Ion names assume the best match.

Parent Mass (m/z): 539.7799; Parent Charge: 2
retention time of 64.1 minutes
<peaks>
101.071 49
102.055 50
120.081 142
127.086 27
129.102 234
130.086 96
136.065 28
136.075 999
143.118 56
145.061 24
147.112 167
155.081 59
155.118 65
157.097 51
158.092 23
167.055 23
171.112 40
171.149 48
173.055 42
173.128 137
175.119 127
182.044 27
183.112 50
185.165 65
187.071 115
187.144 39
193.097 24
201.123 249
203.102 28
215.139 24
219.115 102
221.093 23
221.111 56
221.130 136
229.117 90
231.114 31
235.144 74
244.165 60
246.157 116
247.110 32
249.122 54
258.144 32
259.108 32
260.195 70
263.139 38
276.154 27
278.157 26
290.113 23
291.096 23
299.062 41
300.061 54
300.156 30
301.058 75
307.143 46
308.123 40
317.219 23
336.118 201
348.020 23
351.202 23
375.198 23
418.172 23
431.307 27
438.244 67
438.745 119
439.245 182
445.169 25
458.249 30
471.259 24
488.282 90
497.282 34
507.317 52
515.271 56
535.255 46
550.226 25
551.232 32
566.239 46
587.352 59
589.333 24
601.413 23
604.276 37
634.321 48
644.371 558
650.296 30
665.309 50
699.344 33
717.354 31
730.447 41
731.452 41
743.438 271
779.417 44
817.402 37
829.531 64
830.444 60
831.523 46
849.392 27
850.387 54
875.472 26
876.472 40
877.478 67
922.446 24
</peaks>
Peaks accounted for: {"immonium Y": 136.075, "y6": 644.371, "y7": 743.438, "b3": 336.118, "y1": 175.119, "y2": 246.157, "y4": 488.282, "y5": 587.352, "immonium E": 102.055, "b2": 173.055, "a3": 308.123, "y4-NH3": 471.259, "a2": 145.061, "y1-NH3": 158.092, "y3": 375.198}
First choice: DGYVGVLEAR (prob. 99%)
PTMs: none
Elemental formula: C47H75N13O16
Theoretical neutral mass: 1077.5455 Da
Intensity explained: 36%
Bonds covered: 8 of 9
Residues the ladder does not order: D1-G2

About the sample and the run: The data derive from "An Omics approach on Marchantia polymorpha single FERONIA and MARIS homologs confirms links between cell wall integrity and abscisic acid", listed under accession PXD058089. Sampled organism(s): Marchantia polymorpha. Sample details: run type: fraction series; material: thallus with rhizoids; pooled conditions: Tak-1, Tak-2, Mpfer-1, Mpmri-1; extract: strong cation exchange fractionation; fraction: SCX fraction 5. Protein digestion was performed with trypsin. MS2 spectra: HCD, acquired on Q Exactive Plus.